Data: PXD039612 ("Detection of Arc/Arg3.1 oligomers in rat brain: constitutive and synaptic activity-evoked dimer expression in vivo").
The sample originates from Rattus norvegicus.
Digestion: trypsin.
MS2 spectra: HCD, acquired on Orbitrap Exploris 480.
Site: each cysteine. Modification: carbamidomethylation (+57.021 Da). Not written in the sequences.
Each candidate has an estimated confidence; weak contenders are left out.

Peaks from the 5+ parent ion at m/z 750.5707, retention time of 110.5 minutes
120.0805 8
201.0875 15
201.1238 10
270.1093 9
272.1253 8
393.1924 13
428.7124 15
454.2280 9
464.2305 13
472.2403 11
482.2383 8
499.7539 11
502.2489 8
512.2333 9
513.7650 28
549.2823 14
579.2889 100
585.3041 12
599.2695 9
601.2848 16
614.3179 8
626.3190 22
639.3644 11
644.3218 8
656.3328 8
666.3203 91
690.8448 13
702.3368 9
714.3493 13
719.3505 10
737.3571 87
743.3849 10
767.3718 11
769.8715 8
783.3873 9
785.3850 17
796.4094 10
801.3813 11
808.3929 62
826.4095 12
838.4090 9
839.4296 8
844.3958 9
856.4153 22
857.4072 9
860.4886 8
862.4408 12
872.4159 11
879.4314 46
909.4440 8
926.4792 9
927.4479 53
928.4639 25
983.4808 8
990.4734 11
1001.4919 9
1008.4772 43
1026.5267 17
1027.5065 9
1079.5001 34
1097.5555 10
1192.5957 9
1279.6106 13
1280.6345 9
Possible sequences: {"EKAEAGGAAAAVAATEASLAEASLEEASLAEAAASPSYGR": "fairly high"}
Chemical formula: C157H254N44O62 | Calculated monoisotopic mass: 3747.8075 Da | Error: +2.6 ppm | Matched intensity: 73% | Order not fixed by the main ion series: E1-A8, A14-S28, S37-R40
Peak identities: 579.2889 = y5, 666.3203 = y6, 737.3571 = y7, 808.3929 = y8, 927.4479 = b11, 879.4314 = y9, 1008.4772 = y10, 1079.5001 = y11, 513.7650 = b12++, 856.4153 = b10, 626.3190 = b15-H2O++, 785.3850 = b9, 1026.5267 = b12, 201.0875 = internal AE, 428.7124 = b10++, 549.2823 = b13++, 393.1924 = b9++, 714.3493 = b8, 464.2305 = b11++, 690.8448 = b16-H2O++, 826.4095 = b19-H2O++, 767.3718 = b9-H2O, 990.4734 = y10-H2O, 1097.5555 = b13, 201.1238 = internal SL, 719.3505 = y7-H2O, 838.4090 = b10-H2O, 1192.5957 = y12, 512.2333 = b5-NH3, 769.8715 = b18-H2O++, 909.4440 = b11-H2O, 482.2383 = y4, 272.1253 = internal AEA